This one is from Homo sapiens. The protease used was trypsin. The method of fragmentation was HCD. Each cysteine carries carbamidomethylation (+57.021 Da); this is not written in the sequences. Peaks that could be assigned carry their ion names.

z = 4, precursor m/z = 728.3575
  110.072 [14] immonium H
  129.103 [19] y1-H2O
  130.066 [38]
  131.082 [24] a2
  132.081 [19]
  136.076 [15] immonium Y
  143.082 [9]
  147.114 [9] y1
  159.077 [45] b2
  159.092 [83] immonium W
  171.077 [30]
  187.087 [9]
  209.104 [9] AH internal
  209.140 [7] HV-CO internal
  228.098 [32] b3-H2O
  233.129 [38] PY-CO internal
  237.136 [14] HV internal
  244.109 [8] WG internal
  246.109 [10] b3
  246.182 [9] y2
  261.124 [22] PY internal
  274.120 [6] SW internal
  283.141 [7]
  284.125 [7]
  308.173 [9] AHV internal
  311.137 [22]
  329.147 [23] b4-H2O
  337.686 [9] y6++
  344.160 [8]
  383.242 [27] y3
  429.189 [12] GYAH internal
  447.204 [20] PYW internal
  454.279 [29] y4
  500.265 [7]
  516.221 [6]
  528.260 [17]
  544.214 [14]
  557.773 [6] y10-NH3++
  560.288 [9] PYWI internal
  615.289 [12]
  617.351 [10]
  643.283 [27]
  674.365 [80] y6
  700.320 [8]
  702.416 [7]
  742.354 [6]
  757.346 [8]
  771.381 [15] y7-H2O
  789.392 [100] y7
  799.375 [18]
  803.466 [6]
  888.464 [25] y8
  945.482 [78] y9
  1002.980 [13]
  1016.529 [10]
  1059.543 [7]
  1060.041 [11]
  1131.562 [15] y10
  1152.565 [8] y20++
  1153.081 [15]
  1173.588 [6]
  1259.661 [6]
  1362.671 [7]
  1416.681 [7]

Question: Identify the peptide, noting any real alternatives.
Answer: TGSTPYWIVRNSWGSSWGVDGYAHVK
Reliability: 99%

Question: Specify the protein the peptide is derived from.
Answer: Cathepsin O (CTSO, P43234), residues 279 to 304.

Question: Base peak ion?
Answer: The ion y7 accounts for m/z 789.392: the last 7 residues (DGYAHVK), charge 1+.